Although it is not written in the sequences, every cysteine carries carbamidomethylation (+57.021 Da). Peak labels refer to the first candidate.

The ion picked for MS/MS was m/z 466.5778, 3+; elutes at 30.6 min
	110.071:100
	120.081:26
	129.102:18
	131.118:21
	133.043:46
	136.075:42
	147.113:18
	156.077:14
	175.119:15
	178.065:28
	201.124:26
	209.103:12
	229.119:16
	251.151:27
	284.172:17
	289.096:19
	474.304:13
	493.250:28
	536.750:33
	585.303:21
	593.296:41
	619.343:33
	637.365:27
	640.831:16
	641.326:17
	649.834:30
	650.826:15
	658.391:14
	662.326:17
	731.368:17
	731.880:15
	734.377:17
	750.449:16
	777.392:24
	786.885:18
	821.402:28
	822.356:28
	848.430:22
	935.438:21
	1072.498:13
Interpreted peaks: 110.071 is imm(H) | 133.043 is imm(C(cam)) | 175.119 is y1 | 201.124 is a2 | 229.119 is b2 | 493.250 is y8 2+ | 585.303 is y10 2+ | 640.831 is y11-H2O 2+ | 641.326 is y11-NH3 2+ | 649.834 is y11 2+ | 777.392 is y6 | 848.430 is y7
ID: VEIAHALCLSER (0.99)
Modifications: only the fixed ones; Elemental formula: C59H100N18O19S; Calculated monoisotopic mass: 1396.7133 Da; Mass error: -1.2 ppm; Share of listed intensity explained: 37%; Bonds covered: 6 of 11; Protein: Homeobox protein Hox-B4 (HOXB4, P17483); Observed mass: 1396.712 Da; Residues the ladder does not order: I3-A4, L7-E11

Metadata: Sample organism: Homo sapiens. Experimental condition: material: cell lysate affinity pull-down. The digestion used trypsin. MS2 spectra: HCD, acquired on Q Exactive Plus.